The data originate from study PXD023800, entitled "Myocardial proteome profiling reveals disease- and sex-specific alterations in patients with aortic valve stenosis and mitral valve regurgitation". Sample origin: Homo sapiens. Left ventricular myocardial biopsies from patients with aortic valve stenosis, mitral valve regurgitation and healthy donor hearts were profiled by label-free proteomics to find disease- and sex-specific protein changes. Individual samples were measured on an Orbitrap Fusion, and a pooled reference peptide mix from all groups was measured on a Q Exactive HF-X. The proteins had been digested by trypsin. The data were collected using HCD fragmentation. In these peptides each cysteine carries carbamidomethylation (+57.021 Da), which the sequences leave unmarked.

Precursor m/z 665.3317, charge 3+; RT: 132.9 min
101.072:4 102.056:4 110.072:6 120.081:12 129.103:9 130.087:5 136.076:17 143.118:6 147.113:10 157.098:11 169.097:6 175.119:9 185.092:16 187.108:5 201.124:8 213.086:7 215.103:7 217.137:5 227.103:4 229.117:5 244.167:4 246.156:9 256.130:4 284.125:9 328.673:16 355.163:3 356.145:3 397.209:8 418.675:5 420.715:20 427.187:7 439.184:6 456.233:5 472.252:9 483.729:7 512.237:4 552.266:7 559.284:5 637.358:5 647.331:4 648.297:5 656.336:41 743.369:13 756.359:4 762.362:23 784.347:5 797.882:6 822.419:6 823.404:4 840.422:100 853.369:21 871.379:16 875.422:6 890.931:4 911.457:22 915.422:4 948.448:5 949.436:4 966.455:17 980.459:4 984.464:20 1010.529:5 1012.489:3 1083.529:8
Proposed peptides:
* DPALDTNGSLVAPSPSPEAR	99%
PTMs: none
Elemental formula: C84H136N24O32
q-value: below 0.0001
Residues whose order the peaks leave open: D1-P2, T6-G8, P17-E18
Fragment matches:
* 175.12 = y1
* 246.16 = y2
* 472.25 = y4
* 559.28 = y5
* 656.34 = y6
* 328.67 = y6++
* 743.37 = y7
* 840.42 = y8
* 420.72 = y8++
* 911.46 = y9
* 456.23 = y9++
* 1010.53 = y10
* 213.09 = b2
* 284.13 = b3
* 397.21 = b4
* 512.24 = b5
* 784.35 = b8
* 871.38 = b9
* 984.46 = b10
* 1083.53 = b11
* 822.42 = y8-H2O
* 853.37 = b9-H2O
* 966.46 = b10-H2O
* 185.09 = a2
* 256.13 = a3
* 169.10 = int PA
* 201.12 = int SL
* 227.10 = int PE
* 229.12 = int LD
* 102.06 = imm. E